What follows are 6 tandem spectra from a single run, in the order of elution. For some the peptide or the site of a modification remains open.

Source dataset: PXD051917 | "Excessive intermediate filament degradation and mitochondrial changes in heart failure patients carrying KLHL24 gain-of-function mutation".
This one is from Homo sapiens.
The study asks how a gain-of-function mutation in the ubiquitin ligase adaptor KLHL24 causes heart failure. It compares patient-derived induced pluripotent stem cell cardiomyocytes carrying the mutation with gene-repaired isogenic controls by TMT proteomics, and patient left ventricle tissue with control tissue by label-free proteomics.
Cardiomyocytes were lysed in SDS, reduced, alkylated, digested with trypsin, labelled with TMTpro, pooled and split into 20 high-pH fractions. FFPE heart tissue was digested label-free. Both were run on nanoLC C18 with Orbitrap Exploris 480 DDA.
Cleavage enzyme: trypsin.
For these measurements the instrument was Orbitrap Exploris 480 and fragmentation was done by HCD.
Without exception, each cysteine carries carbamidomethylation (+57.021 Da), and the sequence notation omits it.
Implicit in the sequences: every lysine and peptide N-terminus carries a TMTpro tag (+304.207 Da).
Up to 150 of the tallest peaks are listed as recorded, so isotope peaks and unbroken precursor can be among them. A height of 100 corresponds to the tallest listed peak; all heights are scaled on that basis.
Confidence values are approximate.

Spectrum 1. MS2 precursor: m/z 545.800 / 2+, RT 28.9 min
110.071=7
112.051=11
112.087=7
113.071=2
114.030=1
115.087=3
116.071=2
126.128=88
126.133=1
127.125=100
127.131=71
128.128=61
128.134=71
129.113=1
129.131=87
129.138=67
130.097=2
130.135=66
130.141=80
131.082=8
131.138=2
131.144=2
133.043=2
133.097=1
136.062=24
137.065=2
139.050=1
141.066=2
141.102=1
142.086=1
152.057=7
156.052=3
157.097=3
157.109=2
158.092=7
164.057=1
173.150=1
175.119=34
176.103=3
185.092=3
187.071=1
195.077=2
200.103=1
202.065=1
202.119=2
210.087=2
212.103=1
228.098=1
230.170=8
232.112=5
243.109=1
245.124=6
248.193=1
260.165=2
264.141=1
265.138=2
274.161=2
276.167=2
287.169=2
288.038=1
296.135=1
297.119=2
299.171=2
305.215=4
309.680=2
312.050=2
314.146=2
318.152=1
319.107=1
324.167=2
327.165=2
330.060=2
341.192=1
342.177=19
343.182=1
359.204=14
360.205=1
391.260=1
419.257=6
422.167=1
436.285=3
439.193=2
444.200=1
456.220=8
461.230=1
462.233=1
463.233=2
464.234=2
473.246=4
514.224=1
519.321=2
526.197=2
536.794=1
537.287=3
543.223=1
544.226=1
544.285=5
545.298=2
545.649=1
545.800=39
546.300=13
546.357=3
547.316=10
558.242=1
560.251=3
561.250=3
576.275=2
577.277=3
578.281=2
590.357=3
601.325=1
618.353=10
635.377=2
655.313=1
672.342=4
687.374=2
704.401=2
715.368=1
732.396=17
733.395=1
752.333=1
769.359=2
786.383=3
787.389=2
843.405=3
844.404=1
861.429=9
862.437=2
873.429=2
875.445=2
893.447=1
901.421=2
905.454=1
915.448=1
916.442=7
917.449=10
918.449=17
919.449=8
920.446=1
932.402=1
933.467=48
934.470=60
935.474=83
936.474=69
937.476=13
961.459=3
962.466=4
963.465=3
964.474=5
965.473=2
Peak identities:
* 112.087 = R-NH3 immonium
* 126.128 = tag reporter
* 126.133 = tag reporter
* 127.125 = tag reporter
* 127.131 = tag reporter
* 128.128 = tag reporter
* 128.134 = tag reporter
* 129.113 = R immonium
* 129.131 = tag reporter
* 129.138 = tag reporter
* 130.135 = tag reporter
* 130.141 = tag reporter
* 131.138 = tag reporter
* 131.144 = tag reporter
* 157.109 = y1-H2O
* 158.092 = y1-NH3
* 175.119 = y1
* 245.124 = y2-NH3
* 305.215 = whole tag
* 314.146 = internal QAN
* 341.192 = y3-H2O
* 342.177 = y3-NH3
* 343.182 = y3-NH3 13C
* 359.204 = y3
* 360.205 = y3 13C
* 391.260 = a1
* 419.257 = b1
* 456.220 = y4-NH3
* 473.246 = y4
* 519.321 = a2
* 536.794 = precursor-H2O 2+
* 537.287 = precursor-NH3 2+
* 545.800 = precursor 2+
* 546.300 = precursor 2+ 13C
* 590.357 = a3
* 601.325 = b3-NH3
* 618.353 = b3
* 655.313 = y6-NH3
* 672.342 = y6
* 704.401 = a4
* 715.368 = b4-NH3
* 732.396 = b4
* 733.395 = b4 13C
Leading candidate: NQANPSR [0.90]
Mods: only the fixed ones | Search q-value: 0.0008

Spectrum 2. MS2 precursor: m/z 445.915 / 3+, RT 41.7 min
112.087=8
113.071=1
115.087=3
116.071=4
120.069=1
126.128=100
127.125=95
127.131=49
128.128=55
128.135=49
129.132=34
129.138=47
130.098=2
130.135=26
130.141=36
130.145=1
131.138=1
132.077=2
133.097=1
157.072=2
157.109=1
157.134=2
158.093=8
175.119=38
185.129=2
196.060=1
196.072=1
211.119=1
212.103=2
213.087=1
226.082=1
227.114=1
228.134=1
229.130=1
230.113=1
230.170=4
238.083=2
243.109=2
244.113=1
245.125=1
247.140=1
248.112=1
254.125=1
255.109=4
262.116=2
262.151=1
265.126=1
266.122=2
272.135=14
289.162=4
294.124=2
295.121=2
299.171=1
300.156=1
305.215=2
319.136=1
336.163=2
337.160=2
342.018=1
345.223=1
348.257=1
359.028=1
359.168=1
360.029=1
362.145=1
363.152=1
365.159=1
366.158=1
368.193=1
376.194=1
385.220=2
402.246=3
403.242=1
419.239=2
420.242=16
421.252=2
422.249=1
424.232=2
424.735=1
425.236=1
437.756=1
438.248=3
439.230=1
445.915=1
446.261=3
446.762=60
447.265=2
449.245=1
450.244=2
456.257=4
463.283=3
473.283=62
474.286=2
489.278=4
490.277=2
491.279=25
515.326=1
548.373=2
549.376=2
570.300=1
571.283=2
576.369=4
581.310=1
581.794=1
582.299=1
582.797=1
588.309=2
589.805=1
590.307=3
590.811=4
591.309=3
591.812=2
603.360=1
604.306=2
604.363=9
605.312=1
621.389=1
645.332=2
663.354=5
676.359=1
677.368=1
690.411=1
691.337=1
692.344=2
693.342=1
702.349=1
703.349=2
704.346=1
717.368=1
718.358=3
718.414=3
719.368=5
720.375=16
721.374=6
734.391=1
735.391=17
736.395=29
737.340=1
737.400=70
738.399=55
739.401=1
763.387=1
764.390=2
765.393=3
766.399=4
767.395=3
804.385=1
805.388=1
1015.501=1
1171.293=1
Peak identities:
* 112.087 = R-NH3 immonium
* 126.128 = tag reporter
* 127.125 = tag reporter
* 127.131 = tag reporter
* 128.128 = tag reporter
* 128.135 = tag reporter
* 129.132 = tag reporter
* 129.138 = tag reporter
* 130.135 = tag reporter
* 130.141 = tag reporter
* 130.145 = tag reporter
* 131.138 = tag reporter
* 157.109 = y1-H2O
* 158.093 = y1-NH3
* 175.119 = y1
* 245.125 = y2-NH3
* 262.151 = y2
* 305.215 = whole tag
* 348.257 = a1
* 359.168 = y3-NH3
* 376.194 = y3
* 424.232 = b5 2+
* 424.735 = b5 2+ 13C
* 425.236 = b5 2+ 13C2
* 445.915 = precursor 3+
* 489.278 = y4
* 490.277 = y4 13C
* 515.326 = b2-NH3
* 581.310 = b8 2+
* 604.306 = y5
* 605.312 = y5 13C
* 804.385 = y7
* 805.388 = y7 13C
Leading candidate: ARAEDLNSR [0.60]; alternatively ARAEDLSNR [0.25]
The peaks leave doubt about the order of one residue pair.

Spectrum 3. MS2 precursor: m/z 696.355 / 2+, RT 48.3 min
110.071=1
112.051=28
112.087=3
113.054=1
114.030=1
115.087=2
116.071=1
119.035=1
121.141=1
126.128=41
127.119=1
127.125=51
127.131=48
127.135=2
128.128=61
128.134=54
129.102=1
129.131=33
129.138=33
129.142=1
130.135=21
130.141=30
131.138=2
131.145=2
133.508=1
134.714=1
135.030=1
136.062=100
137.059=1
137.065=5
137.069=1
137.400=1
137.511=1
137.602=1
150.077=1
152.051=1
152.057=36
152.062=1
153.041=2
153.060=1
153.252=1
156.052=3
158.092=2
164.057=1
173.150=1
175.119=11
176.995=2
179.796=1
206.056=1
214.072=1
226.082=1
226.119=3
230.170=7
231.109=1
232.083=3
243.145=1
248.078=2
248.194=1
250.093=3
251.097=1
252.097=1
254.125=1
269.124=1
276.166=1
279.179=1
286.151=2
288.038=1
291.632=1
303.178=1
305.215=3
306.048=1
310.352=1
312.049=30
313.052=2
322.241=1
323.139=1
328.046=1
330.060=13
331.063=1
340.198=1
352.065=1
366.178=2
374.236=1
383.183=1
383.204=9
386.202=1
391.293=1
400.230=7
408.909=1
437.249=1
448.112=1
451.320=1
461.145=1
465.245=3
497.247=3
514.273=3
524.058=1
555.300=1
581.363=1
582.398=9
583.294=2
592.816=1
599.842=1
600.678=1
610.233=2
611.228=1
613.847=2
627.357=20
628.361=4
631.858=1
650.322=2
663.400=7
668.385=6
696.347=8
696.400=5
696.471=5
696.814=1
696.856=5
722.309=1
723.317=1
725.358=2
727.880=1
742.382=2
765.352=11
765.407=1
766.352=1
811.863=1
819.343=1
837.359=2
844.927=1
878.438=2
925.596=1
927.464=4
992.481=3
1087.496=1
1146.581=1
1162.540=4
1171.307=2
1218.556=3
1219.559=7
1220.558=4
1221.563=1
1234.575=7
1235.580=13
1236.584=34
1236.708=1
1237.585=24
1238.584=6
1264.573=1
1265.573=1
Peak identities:
* 112.087 = R-NH3 immonium
* 126.128 = tag reporter
* 127.119 = tag reporter
* 127.125 = tag reporter
* 127.131 = tag reporter
* 127.135 = tag reporter
* 128.128 = tag reporter
* 128.134 = tag reporter
* 129.131 = tag reporter
* 129.138 = tag reporter
* 129.142 = tag reporter
* 130.135 = tag reporter
* 130.141 = tag reporter
* 131.138 = tag reporter
* 131.145 = tag reporter
* 158.092 = y1-NH3
* 175.119 = y1
* 286.151 = y2-NH3
* 303.178 = y2
* 305.215 = whole tag
* 383.204 = y3-NH3
* 400.230 = y3
* 437.249 = a1
* 465.245 = b1
* 497.247 = y4-NH3
* 514.273 = y4
* 627.357 = y5
* 628.361 = y5 13C
* 650.322 = b3
* 725.358 = y6-NH3
* 742.382 = y6
* 765.352 = b4
* 766.352 = b4 13C
* 878.438 = b5
* 927.464 = y8
* 992.481 = b6
Leading candidate: CGQDINPQR [0.99]
Mods: only the fixed ones | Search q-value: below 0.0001

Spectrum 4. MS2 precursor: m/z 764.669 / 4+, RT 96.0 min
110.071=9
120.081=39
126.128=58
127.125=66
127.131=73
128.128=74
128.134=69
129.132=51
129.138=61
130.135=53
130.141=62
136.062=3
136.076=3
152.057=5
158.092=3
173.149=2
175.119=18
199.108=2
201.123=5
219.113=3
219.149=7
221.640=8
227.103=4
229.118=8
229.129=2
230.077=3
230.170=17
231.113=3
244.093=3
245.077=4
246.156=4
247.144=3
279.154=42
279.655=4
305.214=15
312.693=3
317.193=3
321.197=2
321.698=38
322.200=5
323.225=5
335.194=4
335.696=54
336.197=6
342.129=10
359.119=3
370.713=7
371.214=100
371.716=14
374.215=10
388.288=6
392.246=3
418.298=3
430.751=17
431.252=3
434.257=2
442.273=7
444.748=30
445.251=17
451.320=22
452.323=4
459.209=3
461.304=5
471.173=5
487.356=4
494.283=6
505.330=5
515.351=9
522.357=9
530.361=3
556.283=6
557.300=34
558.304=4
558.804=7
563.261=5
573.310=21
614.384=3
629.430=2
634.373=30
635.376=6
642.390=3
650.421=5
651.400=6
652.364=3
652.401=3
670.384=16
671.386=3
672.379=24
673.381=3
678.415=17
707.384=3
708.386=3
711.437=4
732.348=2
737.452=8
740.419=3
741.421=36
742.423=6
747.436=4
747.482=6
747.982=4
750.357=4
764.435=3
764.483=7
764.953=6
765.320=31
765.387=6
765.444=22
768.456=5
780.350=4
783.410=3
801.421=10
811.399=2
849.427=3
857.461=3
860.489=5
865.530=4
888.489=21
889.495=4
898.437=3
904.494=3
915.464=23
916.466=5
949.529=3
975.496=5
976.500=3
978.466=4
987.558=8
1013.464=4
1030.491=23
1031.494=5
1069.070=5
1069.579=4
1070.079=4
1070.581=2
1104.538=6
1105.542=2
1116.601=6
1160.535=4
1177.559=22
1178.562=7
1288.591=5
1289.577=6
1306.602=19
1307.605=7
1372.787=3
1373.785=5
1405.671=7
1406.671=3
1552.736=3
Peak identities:
* 126.128 = tag reporter
* 127.125 = tag reporter
* 127.131 = tag reporter
* 128.128 = tag reporter
* 128.134 = tag reporter
* 129.132 = tag reporter
* 129.138 = tag reporter
* 130.135 = tag reporter
* 130.141 = tag reporter
* 305.214 = whole tag
* 392.246 = b1
* 451.320 = y1
* 452.323 = y1 13C
* 505.330 = b2
* 522.357 = y2
* 634.373 = b3
* 635.376 = b3 13C
* 651.400 = y3
* 652.401 = y3 13C
* 747.482 = y8 2+
* 747.982 = y8 2+ 13C
* 865.530 = y5
* 975.496 = b6
* 976.500 = b6 13C
* 1104.538 = b7
* 1105.542 = b7 13C
Leading candidate: SLEPEDEVEDDPKVTLEAK [0.90]
Mods: only the fixed ones | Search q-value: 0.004
Probably mixed in: HDIAFVEFDNEVQAGAAR, 3+, precursor 765.05. Ions: y1 175.119, y2 246.156, y3 317.193, y4 374.215, y5 445.251, b2 557.300, y6 573.310, b3 670.384, y7 672.379, b4 741.421, y8 801.421, b5 888.489, y9 915.464, b6 987.558, y10 1030.491, b7 1116.601, y11 1177.559, y12 1306.602, y13 1405.671, y14 1552.736

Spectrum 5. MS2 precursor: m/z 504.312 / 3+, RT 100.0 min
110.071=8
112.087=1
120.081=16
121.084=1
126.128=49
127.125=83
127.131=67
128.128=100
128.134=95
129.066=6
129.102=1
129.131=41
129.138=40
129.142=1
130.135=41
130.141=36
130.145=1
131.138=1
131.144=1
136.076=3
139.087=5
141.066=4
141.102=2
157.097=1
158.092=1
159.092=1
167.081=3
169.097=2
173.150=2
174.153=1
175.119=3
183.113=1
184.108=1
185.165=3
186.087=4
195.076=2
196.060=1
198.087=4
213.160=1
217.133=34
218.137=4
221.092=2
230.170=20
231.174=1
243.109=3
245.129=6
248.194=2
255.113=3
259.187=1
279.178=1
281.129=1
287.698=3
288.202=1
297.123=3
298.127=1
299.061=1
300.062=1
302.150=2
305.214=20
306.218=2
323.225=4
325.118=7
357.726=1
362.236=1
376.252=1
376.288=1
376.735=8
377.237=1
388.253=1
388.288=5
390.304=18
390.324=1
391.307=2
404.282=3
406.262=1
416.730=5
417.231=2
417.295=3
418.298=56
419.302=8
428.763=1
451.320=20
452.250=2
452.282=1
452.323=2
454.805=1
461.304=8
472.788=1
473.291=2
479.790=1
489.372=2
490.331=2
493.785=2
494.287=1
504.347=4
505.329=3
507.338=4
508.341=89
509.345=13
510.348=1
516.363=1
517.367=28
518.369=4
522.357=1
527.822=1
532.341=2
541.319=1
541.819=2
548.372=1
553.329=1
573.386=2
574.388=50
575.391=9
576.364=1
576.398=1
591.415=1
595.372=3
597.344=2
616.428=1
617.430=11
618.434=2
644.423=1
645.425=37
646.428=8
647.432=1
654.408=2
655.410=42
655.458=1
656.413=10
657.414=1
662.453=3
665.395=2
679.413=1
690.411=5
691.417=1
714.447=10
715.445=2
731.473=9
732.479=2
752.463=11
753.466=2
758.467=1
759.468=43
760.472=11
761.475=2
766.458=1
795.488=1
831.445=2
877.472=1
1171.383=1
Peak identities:
* 120.081 = F immonium
* 121.084 = F immonium 13C
* 126.128 = tag reporter
* 127.125 = tag reporter
* 127.131 = tag reporter
* 128.128 = tag reporter
* 128.134 = tag reporter
* 129.066 = internal GA
* 129.102 = internal VG-CO
* 129.131 = tag reporter
* 129.138 = tag reporter
* 129.142 = tag reporter
* 130.135 = tag reporter
* 130.141 = tag reporter
* 130.145 = tag reporter
* 131.138 = tag reporter
* 131.144 = tag reporter
* 157.097 = internal VG
* 158.092 = internal AN-CO
* 186.087 = internal AN
* 217.133 = internal PF-CO
* 218.137 = internal PF-CO 13C
* 243.109 = internal GAN
* 245.129 = internal PF
* 302.150 = internal PFG
* 305.214 = whole tag
* 306.218 = whole tag 13C
* 376.735 = y4 2+
* 377.237 = y4 2+ 13C
* 390.304 = a1
* 391.307 = a1 13C
* 418.298 = b1
* 419.302 = b1 13C
* 451.320 = y1
* 452.323 = y1 13C
* 489.372 = a2
* 490.331 = y2-H2O
* 508.341 = y2
* 509.345 = y2 13C
* 510.348 = y2 13C2
* 517.367 = b2
* 518.369 = b2 13C
* 574.388 = b3
* 575.391 = b3 13C
* 576.398 = b3 13C2
* 617.430 = a4
* 618.434 = a4 13C
* 645.425 = b4
* 646.428 = b4 13C
* 647.432 = b4 13C2
* 655.410 = y3
* 656.413 = y3 13C
* 657.414 = y3 13C2
* 731.473 = a5
* 732.479 = a5 13C
* 752.463 = y4
* 753.466 = y4 13C
* 759.468 = b5
* 760.472 = b5 13C
* 761.475 = b5 13C2
Leading candidate: LVGANPFGK [0.99]
Mods: only the fixed ones | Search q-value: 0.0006

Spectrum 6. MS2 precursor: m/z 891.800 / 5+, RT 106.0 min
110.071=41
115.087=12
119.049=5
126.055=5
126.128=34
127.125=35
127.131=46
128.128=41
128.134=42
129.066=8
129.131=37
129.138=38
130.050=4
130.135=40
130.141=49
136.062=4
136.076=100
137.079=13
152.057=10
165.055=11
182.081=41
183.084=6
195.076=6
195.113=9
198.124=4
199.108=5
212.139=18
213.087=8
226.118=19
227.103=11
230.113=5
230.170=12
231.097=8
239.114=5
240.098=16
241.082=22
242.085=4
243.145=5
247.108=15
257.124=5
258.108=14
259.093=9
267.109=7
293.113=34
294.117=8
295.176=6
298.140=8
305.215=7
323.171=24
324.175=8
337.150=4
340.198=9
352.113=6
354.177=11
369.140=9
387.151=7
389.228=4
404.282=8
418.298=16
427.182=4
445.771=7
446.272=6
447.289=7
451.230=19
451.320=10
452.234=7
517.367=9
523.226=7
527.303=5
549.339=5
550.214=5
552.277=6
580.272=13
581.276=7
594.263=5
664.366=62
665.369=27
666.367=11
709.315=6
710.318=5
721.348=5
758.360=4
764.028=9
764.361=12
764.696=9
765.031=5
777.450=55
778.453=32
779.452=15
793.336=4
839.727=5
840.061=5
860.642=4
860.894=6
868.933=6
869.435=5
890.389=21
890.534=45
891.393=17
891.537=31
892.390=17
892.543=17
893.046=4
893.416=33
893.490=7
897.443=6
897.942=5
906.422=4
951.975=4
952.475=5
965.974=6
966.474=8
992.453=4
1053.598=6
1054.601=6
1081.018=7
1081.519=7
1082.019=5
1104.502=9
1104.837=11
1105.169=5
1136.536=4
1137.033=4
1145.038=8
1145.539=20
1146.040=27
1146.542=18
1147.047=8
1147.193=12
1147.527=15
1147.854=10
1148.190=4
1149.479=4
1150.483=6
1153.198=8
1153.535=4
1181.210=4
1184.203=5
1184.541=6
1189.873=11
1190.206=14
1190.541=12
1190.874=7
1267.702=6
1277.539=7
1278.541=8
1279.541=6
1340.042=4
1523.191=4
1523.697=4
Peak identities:
* 110.071 = H immonium
* 126.128 = tag reporter
* 127.125 = tag reporter
* 127.131 = tag reporter
* 128.128 = tag reporter
* 128.134 = tag reporter
* 129.131 = tag reporter
* 129.138 = tag reporter
* 130.135 = tag reporter
* 130.141 = tag reporter
* 136.076 = Y immonium
* 137.079 = Y immonium 13C
* 182.081 = y1
* 183.084 = y1 13C
* 293.113 = y2-H2O
* 294.117 = y2-H2O 13C
* 298.140 = internal PEA
* 305.215 = whole tag
* 323.171 = internal QPP
* 324.175 = internal QPP 13C
* 354.177 = internal QQP
* 369.140 = internal EEQ-H2O
* 387.151 = internal EEQ
* 418.298 = b1
* 427.182 = internal EPEA
* 451.230 = internal QQPP
* 452.234 = internal QQPP 13C
* 523.226 = internal HEQQ
* 549.339 = b2
* 550.214 = y4-H2O
* 580.272 = internal PPQQE
* 581.276 = internal PPQQE 13C
* 664.366 = b3
* 665.369 = b3 13C
* 666.367 = b3 13C2
* 709.315 = internal PPQQEE
* 710.318 = internal PPQQEE 13C
* 777.450 = b4
* 778.453 = b4 13C
* 779.452 = b4 13C2
* 793.336 = y6
* 1053.598 = b6
* 1054.601 = b6 13C
* 1145.038 = b17 2+
* 1145.539 = b17 2+ 13C
* 1146.040 = b17 2+ 13C2
* 1146.542 = b17 2+ 13C3
Leading candidate: LMDILYASEEHEGHTEEPEAEEQAHEQQPPQQEEY [0.90]
Mods: only the fixed ones | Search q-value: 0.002